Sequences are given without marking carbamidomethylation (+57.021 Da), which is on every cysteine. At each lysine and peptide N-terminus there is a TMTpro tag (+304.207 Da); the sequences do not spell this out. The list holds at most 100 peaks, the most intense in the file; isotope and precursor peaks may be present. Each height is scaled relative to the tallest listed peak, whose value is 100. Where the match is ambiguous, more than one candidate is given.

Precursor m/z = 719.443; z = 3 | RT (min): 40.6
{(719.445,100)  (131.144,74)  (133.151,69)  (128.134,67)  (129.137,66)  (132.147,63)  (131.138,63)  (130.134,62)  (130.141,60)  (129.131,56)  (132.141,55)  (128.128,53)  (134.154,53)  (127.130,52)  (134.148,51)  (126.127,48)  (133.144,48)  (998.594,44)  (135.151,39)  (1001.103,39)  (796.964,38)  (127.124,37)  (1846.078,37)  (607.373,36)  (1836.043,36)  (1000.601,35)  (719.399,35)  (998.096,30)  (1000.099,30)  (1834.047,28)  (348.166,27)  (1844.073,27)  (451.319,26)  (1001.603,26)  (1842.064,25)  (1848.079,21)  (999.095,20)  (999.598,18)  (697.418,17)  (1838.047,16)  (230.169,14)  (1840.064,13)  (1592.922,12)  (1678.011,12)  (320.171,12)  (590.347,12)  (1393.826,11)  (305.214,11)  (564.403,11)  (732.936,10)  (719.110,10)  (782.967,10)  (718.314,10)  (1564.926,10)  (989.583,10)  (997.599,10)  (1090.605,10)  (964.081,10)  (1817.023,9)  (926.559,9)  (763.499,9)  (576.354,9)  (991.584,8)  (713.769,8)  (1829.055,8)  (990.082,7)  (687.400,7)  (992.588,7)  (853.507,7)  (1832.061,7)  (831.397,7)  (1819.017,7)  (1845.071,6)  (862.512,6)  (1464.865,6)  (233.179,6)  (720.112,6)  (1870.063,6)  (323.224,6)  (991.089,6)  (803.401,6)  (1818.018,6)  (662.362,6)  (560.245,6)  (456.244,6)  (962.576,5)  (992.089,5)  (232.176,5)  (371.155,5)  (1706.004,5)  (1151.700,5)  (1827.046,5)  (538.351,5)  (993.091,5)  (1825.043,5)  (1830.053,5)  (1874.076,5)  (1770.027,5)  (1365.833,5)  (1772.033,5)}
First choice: RKEEIEAQIK
Confidence: high, 99%
Elemental formula: C77[13C]21H169N19[15N]6O27 | Theoretical neutral mass: 2155.3146 Da | Cleavages seen: 5 of 9 | Precursor neutral mass: 2155.307 Da | Order not fixed by the main ion series: R1-E4, I5-E6
Annotated peaks:
reporter: 126.127
reporter: 127.124
reporter: 127.130
reporter: 128.128
reporter: 128.134
reporter: 129.131
reporter: 129.137
reporter: 130.134
reporter: 130.141
reporter: 131.138
reporter: 131.144
reporter: 132.141
reporter: 132.147
reporter: 133.144
reporter: 133.151
reporter: 134.148
reporter: 134.154
reporter: 135.151
tag ion: 305.214
y1+: 451.319
y2+: 564.403
b4++: 576.354
b6++: 697.418
prec-NH3+++: 713.769
prec+++: 719.445
b7++: 732.936
y4+: 763.499
b8++: 796.964
b9++: 853.507
b4+: 1151.700
a6+: 1365.833
b6+: 1393.826
b7+: 1464.865
a8+: 1564.926
b8+: 1592.922
y9-H2O+: 1678.011
b9+: 1706.004

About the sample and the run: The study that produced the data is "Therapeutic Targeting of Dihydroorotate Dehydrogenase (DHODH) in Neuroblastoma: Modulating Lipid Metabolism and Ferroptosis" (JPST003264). Sampled organism(s): Homo sapiens. The proteins underwent trypsin digestion. The instrument in this experiment was Orbitrap Fusion Lumos; ions were fragmented by HCD.